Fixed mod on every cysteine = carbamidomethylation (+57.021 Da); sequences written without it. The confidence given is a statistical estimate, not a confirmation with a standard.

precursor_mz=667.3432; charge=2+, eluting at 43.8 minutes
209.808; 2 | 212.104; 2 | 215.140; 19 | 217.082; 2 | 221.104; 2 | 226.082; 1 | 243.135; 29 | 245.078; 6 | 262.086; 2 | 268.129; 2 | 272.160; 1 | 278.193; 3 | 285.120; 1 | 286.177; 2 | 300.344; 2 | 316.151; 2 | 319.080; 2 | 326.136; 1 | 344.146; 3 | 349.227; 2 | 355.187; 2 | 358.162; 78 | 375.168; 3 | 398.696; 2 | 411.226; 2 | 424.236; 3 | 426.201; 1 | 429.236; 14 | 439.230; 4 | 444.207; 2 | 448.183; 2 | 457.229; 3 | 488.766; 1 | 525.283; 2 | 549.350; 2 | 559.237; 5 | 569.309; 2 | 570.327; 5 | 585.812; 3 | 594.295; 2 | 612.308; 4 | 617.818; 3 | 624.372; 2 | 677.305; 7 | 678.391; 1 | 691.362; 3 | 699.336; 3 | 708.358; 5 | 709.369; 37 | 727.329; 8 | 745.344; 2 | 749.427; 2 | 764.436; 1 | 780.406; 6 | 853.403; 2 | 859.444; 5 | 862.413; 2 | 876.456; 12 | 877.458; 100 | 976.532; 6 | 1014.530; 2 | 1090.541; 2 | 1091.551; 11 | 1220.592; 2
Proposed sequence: IEDVPAPSTSADK[+4.0251] (very strong)
Modified residues: a SILAC label on K13 | Calculated mass: 1332.6711 Da | Precursor mass error: +0.6 ppm | Intensity explained: 78% | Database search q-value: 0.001 | Taxon: Homo sapiens | Precursor neutral mass: 1332.672 Da | Residues whose order the peaks leave open: S10-K13
Identified fragments:
215.140	a2
217.082	internal-ED-28
243.135	b2
245.078	internal-ED
326.136	internal-EDV-18
344.146	internal-EDV
355.187	y7^2
358.162	b3
424.236	y4
429.236	a4
439.230	y9^2
444.207	internal-PSTSA
457.229	b4
488.766	y10^2
525.283	y5
559.237	internal-PSTSAD
594.295	y6-18
612.308	y6
691.362	y7-18
709.369	y7
780.406	y8
859.444	y9-18
877.458	y9
976.532	y10
1091.551	y11
1220.592	y12

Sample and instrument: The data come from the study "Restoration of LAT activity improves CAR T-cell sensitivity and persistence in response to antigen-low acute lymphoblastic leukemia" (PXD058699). The specimen is from Homo sapiens. SDS/TCEP lysis, SP3 digestion with Lys-C/trypsin, TiO2 then Fe-NTA phosphopeptide enrichment, high-pH C18 fractionation into 12 concatenated fractions; SILAC (light/medium/heavy) analysed on Q Exactive HF-X. Experimental condition: strain: Jurkat (CD22BBz CAR clone) co-incubated with NALM6; material: cells; time: 15 min co-incubation; extract: phosphopeptides (TiO2 and Fe-NTA enrichment); fraction: high pH fraction 11. The digest was prepared with trypsin. Data were collected with HCD fragmentation on Q Exactive HF-X.